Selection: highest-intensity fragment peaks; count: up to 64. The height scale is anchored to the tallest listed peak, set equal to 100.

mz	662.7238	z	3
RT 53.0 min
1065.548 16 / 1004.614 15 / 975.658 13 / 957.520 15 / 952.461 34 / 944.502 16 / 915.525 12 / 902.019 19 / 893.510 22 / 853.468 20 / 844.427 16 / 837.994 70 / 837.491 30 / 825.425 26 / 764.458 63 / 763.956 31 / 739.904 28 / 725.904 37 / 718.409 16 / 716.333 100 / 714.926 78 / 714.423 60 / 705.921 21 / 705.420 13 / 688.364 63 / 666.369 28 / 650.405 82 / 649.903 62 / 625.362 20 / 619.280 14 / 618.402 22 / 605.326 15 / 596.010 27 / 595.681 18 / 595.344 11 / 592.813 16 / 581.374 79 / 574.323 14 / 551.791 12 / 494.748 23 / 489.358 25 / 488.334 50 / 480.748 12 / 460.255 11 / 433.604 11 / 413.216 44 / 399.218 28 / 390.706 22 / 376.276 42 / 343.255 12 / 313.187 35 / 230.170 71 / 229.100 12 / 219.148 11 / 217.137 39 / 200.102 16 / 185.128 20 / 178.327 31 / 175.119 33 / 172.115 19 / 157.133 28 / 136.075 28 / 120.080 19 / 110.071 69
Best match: LAQFVEHWK[TMT6plex]ELK[TMT6plex] (confidence 0.99)
Theoretical neutral mass: 1985.1504 Da; Error: -0.4 ppm; Matched intensity: 51%; Species: Homo sapiens; Precursor neutral mass: 1985.150 Da; Residues the ladder does not order: L1-A2
Annotation: imm. H 110.071, imm. F 120.080, a2 157.133, b2 185.128, intact tag 230.170, b3 313.187, y1 376.276, b7^2 413.216, b4 460.255, y4^2 488.334, y2 489.358, y5^2 581.374, y3 618.402, y6^2 649.903, y6^2 M+1 650.405, b6 688.364, y7-18^2 705.420, y7-18^2 M+1 705.921, y7^2 714.423, y7^2 M+1 714.926, y8^2 763.956, b7 825.425, y9^2 837.491, y4 975.658

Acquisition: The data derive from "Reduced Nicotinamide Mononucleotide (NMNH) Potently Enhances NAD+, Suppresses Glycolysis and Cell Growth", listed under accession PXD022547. The sample under study is from Homo sapiens. Recorded for this sample: material: cultured cells. Digestion protease: trypsin. Instrument used: Orbitrap Fusion Lumos. Fragmentation used: HCD.